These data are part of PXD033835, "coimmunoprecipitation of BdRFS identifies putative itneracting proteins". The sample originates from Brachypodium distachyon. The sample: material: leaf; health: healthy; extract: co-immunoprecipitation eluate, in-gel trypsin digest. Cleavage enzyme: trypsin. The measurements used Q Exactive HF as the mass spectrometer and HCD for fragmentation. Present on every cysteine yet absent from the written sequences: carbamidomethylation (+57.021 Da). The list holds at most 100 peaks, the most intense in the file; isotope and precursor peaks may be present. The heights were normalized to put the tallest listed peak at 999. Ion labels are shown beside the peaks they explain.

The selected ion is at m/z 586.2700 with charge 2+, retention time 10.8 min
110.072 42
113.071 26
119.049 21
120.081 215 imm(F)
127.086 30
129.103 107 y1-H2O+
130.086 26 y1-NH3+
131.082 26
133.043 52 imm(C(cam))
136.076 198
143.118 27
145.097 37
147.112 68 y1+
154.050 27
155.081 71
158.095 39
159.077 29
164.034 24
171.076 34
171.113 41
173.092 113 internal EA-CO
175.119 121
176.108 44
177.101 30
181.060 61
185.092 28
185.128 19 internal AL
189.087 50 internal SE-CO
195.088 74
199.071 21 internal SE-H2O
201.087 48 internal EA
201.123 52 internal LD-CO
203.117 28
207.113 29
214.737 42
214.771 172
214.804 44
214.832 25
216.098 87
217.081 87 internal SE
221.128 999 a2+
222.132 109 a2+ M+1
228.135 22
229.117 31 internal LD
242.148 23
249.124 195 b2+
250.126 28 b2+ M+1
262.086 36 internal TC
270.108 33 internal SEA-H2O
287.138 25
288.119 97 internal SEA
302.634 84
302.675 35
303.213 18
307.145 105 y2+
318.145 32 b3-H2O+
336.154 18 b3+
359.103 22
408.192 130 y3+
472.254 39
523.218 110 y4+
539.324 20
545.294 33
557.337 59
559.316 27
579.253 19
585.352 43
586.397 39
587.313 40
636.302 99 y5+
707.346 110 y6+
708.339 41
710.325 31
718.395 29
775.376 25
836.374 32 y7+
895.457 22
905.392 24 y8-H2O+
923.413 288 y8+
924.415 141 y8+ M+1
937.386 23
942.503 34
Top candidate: TFSEALDTCK (99%)
Modifications: only the fixed ones
Elemental formula: C49H78N12O19S
Calculated monoisotopic mass: 1170.5227 Da
Explained intensity: 61%
Bond coverage: 8 of 9
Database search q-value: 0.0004
Neutral mass: 1170.525 Da